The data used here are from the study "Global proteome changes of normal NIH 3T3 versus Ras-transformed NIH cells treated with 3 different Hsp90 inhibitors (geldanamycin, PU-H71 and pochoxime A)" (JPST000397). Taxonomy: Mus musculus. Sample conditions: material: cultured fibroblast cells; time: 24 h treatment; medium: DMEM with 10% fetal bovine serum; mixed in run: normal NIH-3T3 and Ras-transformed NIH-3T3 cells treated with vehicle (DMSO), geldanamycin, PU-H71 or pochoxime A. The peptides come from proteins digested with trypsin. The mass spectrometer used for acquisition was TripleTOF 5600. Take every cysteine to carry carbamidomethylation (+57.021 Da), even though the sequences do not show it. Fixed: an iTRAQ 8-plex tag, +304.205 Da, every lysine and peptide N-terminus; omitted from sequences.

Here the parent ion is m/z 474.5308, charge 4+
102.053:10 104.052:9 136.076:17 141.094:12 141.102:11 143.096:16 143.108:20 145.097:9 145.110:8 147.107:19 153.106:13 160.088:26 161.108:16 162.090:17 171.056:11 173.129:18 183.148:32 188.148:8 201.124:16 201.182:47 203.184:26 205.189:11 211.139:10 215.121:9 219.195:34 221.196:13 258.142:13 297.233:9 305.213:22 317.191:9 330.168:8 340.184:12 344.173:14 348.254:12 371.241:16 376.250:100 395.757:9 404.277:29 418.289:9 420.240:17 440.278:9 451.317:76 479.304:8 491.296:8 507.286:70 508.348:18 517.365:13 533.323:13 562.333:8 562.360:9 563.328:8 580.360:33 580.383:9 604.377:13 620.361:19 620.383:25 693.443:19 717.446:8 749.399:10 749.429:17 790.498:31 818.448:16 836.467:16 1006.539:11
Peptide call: AMLESIGVPLEK
Reliability: firm, 99%
PTMs: only the fixed ones | Formula: C71[13C]14H147N19[15N]2O24S | Calculated monoisotopic mass: 1894.1059 Da | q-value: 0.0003
Peak annotations:
ion	m/z
y1	451.317
y2	580.360
y3	693.443
y4	790.498
y4^2	395.757
b1	376.250
b2	507.286
b3	620.383
b4	749.429
b7	1006.539
y2-18	562.360
y2-17	563.328
b5-18	818.448
a1	348.254
a2	479.304
internal LES	330.168
internal PLE	340.184
Imm-E	102.053
Imm-M	104.052
whole tag	305.213